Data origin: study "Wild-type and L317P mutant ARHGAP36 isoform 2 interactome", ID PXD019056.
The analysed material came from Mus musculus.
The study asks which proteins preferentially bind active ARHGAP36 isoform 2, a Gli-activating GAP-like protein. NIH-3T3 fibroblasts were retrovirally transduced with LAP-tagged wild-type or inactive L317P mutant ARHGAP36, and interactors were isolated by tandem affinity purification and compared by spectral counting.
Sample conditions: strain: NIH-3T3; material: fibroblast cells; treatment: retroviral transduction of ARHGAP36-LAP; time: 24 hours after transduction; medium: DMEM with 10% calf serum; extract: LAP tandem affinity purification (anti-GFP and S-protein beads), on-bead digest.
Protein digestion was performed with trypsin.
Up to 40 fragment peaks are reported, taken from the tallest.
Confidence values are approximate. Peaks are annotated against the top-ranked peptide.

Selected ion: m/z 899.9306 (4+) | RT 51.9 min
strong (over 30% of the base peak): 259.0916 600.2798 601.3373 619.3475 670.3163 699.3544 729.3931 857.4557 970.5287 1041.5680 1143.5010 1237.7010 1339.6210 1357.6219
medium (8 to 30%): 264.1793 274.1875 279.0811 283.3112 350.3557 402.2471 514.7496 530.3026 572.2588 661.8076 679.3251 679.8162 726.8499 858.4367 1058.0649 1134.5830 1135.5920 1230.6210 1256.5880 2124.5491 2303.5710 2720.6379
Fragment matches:
* 1237.7010 = y11
* 699.3544 = b7
* 857.4557 = y7
* 1143.5010 = b12
* 970.5287 = y8
* 1041.5680 = y9
* 601.3373 = y5
* 729.3931 = y6
* 670.3163 = b14-H2O^2+
* 1357.6219 = b14
* 1339.6210 = b14-H2O
* 600.2798 = b6
* 259.0916 = internal EE
* 619.3475 = y11^2+
* 572.2588 = b12^2+
* 530.3026 = y4
* 726.8499 = b15-H2O^2+
* 514.7496 = b11^2+
* 1256.5880 = b13
* 274.1875 = y2
* 402.2471 = y3
* 679.3251 = b14^2+
What it could be:
* RGNNSAVGSNADLTIEEDEEEEPVALQQAQQVR, probability 90%
Modified residues: none | Molecular formula: C146H238N46O60 | Precursor error: -1.5 ppm | Intensity explained: 76% | Bond coverage: 15 of 32 | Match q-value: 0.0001